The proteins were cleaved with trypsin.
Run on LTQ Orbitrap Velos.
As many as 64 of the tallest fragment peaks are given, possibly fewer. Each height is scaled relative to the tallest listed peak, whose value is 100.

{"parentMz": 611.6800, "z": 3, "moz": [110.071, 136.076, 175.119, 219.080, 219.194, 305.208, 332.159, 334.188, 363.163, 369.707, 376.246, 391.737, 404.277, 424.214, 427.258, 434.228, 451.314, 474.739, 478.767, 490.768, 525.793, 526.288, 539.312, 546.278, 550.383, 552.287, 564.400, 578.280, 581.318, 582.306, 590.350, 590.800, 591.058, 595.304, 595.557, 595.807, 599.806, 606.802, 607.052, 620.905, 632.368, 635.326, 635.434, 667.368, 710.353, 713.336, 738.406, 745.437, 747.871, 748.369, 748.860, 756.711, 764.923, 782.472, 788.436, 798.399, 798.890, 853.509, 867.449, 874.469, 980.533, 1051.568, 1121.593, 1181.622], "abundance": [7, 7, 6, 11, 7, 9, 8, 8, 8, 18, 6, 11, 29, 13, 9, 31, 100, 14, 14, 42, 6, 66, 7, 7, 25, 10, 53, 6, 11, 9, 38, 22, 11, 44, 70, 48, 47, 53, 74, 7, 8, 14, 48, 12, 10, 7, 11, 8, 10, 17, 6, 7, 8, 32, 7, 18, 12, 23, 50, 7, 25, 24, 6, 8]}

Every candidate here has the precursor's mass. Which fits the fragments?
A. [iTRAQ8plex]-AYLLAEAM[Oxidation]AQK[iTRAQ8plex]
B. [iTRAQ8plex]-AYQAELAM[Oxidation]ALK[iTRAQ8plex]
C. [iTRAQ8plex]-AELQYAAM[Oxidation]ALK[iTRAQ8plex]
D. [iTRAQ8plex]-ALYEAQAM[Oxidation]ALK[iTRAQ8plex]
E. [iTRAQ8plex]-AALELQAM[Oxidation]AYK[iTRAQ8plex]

It's B: [iTRAQ8plex]-AYQAELAM[Oxidation]ALK[iTRAQ8plex].

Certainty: very strong
Annotated peaks: {"Y immonium": 136.076, "int(YQA)": 363.163, "b1": 376.246, "y4++": 391.737, "y5++": 427.258, "y1": 451.314, "b2": 539.312, "y2": 564.400, "parent-CH4SO+++": 590.350, "y3": 635.434, "b3": 667.368, "b4": 738.406, "y4": 782.472, "y5": 853.509, "b5": 867.449, "b6": 980.533, "b7": 1051.568}